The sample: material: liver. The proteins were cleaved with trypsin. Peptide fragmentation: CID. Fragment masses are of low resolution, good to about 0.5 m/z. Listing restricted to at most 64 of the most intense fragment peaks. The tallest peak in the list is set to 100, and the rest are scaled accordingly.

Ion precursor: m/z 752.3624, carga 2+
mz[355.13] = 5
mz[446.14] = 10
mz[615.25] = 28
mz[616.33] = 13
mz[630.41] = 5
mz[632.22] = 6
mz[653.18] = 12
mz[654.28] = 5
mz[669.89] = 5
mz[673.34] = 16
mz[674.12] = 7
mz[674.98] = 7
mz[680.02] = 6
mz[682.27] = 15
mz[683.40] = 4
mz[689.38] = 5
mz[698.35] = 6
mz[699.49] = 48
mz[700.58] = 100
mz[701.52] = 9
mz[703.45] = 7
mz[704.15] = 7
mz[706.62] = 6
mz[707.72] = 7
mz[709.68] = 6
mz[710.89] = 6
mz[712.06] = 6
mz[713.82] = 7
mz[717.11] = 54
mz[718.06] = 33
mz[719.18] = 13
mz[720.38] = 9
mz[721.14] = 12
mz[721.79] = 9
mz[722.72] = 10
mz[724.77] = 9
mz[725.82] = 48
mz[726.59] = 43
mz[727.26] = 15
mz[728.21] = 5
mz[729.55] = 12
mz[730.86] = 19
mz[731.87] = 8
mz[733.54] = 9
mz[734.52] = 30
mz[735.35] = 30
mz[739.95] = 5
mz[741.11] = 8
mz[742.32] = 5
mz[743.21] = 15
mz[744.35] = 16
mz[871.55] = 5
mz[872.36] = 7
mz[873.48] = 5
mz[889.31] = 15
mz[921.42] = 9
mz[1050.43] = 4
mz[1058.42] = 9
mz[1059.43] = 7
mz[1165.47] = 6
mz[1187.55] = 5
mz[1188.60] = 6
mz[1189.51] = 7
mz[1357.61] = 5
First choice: [Carbamidomethyl]-VC[Carbamidomethyl]EWKEPEELK (fairly confident, 90%)
Calculated monoisotopic mass: 1502.7075 Da | Precursor neutral mass: 1502.710 Da | Residues the ladder does not order: V1-C2, P7-L10
Peak identities: 446.14 -> b_3+; 615.25 -> y_5+; 616.33 -> y_5+ 13C; 632.22 -> b_4+; 727.26 -> y_6-NH3+; 728.21 -> y_6-NH3+ 13C; 744.35 -> y_6+; 889.31 -> b_6+; 1058.42 -> y_8+; 1059.43 -> y_8+ 13C; 1187.55 -> y_9+; 1357.61 -> b_10+